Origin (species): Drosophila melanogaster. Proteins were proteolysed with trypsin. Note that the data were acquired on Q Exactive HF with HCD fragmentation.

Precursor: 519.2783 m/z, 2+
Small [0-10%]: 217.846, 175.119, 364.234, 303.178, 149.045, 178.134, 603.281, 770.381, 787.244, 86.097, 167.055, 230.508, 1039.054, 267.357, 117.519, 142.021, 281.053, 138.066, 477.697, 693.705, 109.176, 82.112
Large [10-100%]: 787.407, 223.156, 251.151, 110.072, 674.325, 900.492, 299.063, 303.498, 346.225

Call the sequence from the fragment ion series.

Neutral mass 1036.542 Da (precursor m/z 519.2783, 2+).

In the y series, reading runs from the C-terminus and begins at water plus a proton (19.018):
y1 175.119: +156.101 = R
y2 303.178: +128.059 = Q
y(n) 603.281: +300.103 = a gap that may be H + Y, or N + W (this step gives no order)
y(n) 674.325: +71.044 = A
y(n) 787.407: +113.082 = L/I
y(n) 900.492: +113.085 = L/I
End of the y ladder to MH+: 137.06 = H

The b ladder begins at 1.007 (a proton) and is read from the N-terminus:
b2 251.151: +250.144 = a gap that may be H + L/I (this step gives no order)
b3 364.234: +113.083 = L/I

Combined: HLLA<300.103>QR. These steps give only the mass of each gap. Each L may be isoleucine.

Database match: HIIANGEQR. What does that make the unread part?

Gap 300.103 -> NGE (300.107)
The whole peptide comes to 1036.541 Da, against 1036.542 measured.

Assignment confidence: firm
What each peak is: [(86.097, "L/I immonium"), (110.072, "H immonium"), (175.119, "y1"), (223.156, "a2"), (251.151, "b2"), (303.178, "y2"), (346.225, "b3-H2O"), (364.234, "b3"), (603.281, "y5"), (674.325, "y6"), (770.381, "y7-NH3"), (787.407, "y7"), (900.492, "y8")]